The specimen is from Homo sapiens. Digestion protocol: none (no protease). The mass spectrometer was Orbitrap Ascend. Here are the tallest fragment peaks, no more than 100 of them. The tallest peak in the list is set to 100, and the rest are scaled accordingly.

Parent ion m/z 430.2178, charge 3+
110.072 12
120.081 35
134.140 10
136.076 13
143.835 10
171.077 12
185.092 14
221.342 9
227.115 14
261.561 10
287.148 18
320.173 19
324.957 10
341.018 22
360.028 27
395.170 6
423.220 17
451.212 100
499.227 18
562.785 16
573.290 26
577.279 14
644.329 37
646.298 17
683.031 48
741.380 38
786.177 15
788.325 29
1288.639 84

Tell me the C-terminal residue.
F, that is, phenylalanine.

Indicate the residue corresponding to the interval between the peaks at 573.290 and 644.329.
The spacing comes out at 71.039. That corresponds to alanine (A), residue mass 71.037.

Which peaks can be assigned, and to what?
573.290 [y4], 287.148 [y4 2+], 644.329 [y5 +A], 741.380 [y6 +P], 320.173 [b2 +RY], 451.212 [b3 +M], 423.220 [a3], 1288.639 [p], 110.072 [imm. H], 120.081 [imm. F], 136.076 [imm. Y]

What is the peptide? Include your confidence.
RYMPPAHRNF (confidence 0.99)